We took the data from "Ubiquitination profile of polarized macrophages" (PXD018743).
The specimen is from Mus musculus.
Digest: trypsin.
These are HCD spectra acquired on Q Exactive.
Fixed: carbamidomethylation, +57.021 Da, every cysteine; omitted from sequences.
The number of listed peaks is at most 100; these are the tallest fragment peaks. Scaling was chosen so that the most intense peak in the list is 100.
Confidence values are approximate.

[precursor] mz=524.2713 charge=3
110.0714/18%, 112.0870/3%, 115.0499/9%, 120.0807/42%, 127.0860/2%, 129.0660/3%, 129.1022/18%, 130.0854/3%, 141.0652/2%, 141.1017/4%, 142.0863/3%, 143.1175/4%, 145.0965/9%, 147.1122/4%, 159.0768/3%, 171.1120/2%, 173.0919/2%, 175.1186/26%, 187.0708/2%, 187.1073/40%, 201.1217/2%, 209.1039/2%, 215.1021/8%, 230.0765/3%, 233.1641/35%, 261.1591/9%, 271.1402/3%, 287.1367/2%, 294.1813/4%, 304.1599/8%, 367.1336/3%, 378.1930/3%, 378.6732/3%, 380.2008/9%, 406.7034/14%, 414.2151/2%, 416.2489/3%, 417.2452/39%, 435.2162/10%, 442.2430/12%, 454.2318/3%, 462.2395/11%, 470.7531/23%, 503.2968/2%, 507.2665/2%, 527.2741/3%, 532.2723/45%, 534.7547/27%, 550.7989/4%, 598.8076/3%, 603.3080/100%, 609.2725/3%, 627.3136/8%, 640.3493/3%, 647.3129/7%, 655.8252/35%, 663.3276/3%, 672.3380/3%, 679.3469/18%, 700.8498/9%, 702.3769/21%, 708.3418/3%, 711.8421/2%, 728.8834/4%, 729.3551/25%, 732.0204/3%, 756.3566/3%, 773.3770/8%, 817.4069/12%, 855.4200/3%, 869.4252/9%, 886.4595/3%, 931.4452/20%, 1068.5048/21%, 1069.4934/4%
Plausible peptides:
#1 LFK[GG]HNDVADLER	99%
Mods: a diglycine remnant of ubiquitin on K3 | Chemical formula: C68H107N21O22 | Share of listed intensity explained: 72% | Bonds covered: 11 of 11 | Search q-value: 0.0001 | Taxon: Mus musculus
Annotation: 110.0714 = immonium H | 112.0870 = immonium R-NH3 | 120.0807 = immonium F | 143.1175 = internal-VA-CO | 159.0768 = internal-AD-CO | 171.1120 = internal-VA | 175.1186 = y1 | 187.0708 = internal-AD | 187.1073 = internal-DV-CO | 215.1021 = internal-DV | 230.0765 = internal-ND | 233.1641 = a2 | 261.1591 = b2 | 287.1367 = y2-NH3 | 304.1599 = y2 | 367.1336 = internal-HND | 380.2008 = internal-K[GG]H | 417.2452 = y3 | 435.2162 = b6^2 | 503.2968 = b3 | 527.2741 = internal-FK[GG]H | 532.2723 = y4 | 534.7547 = y9^2 | 603.3080 = y5 | 609.2725 = internal-K[GG]HND | 640.3493 = b4 | 647.3129 = y10-NH3^2 | 655.8252 = y10^2 | 702.3769 = y6 | 729.3551 = y11^2 | 817.4069 = y7 | 869.4252 = b6 | 931.4452 = y8 | 1068.5048 = y9